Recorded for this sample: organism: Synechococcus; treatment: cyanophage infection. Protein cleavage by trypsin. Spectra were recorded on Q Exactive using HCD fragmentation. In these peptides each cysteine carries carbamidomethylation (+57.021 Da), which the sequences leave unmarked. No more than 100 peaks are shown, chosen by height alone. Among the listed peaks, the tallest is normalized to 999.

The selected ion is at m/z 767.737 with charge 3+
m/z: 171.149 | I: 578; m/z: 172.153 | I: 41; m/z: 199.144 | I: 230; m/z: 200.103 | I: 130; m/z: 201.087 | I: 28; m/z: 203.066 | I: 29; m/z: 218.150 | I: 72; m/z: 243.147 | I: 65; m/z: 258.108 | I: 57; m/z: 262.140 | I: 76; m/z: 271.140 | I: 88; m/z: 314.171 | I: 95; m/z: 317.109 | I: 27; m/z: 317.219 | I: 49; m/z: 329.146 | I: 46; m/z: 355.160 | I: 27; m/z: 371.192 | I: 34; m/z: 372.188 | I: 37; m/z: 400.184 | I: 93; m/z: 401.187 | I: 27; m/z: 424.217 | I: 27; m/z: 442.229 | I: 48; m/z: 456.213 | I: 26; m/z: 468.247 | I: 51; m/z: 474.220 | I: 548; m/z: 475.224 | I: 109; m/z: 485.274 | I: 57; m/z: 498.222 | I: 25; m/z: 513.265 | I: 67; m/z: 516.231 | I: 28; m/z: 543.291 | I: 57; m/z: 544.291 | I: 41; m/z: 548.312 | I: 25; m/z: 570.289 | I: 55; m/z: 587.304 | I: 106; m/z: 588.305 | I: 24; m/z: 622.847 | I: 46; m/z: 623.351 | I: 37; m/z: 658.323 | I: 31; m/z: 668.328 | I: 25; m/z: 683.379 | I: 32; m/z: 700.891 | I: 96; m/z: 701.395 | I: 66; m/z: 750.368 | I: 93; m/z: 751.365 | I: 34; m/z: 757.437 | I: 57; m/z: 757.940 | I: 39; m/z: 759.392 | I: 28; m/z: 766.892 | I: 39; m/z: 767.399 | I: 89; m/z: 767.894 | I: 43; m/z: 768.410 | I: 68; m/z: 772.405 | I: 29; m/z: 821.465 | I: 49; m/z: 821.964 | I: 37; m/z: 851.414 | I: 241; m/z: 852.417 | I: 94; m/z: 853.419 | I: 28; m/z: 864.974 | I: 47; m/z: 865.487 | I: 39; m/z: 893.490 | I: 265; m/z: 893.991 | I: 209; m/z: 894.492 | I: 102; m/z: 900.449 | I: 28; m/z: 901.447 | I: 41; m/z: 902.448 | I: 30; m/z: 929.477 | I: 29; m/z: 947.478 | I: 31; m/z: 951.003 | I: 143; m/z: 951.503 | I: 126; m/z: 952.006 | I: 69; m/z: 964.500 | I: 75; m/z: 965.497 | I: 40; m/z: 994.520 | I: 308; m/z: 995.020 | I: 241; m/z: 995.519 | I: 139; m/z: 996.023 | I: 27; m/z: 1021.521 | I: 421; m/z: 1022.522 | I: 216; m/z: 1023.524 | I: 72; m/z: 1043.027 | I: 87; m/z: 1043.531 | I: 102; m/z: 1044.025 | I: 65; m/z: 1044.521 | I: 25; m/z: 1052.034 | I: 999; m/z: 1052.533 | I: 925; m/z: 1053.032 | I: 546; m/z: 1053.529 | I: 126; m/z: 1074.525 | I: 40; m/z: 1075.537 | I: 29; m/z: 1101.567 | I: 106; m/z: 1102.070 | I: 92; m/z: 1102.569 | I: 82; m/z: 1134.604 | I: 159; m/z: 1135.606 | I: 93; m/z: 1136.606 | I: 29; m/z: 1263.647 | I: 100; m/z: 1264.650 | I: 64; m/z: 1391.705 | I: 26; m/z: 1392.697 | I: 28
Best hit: VVDSDGSQLGVISREEALEVAK
P(correct): 0.99
PTMs: none
Formula: C97H165N27O37
Calculated mass: 2300.1860 Da
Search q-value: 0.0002
Neutral mass: 2300.189 Da
Order taken from the database: G10-V11, I12-E19, A21-K22
Peaks accounted for:
a2 171.15
a2 iso1 172.15
b2 199.14
EA internal 201.09
DS internal 203.07
y2 218.15
b3 314.17
y3 317.22
b5-H2O 498.22
b5 516.23
y11^2 622.85
y11^2 iso1 623.35
y13^2 700.89
y13^2 iso1 701.40
y14^2 757.44
y14^2 iso1 757.94
y15^2 821.47
y15^2 iso1 821.96
y16^2 864.97
y17^2 893.49
y17^2 iso1 893.99
y17^2 iso2 894.49
y18^2 951.00
y18^2 iso1 951.50
y18^2 iso2 952.01
y19^2 994.52
y19^2 iso1 995.02
y19^2 iso2 995.52
y19^2 iso3 996.02
y20-H2O^2 1043.03
y20-H2O^2 iso1 1043.53
y20-H2O^2 iso2 1044.03
y20-H2O^2 iso3 1044.52
y20^2 1052.03
y20^2 iso1 1052.53
y20^2 iso2 1053.03
y20^2 iso3 1053.53
y21^2 1101.57
y21^2 iso1 1102.07
y21^2 iso2 1102.57
Likely interfering peptide: AAGAELGITYLPDDK (2+), giving b3 200.10, y2 262.14, b4 271.14, b5 400.18, y4 474.22, b6 513.27, b7 570.29, y5 587.30, y6 750.37, y7 851.41, b10 947.48, y8 964.50, y9 1021.52, y10 1134.60, y11 1263.65, y13 1391.71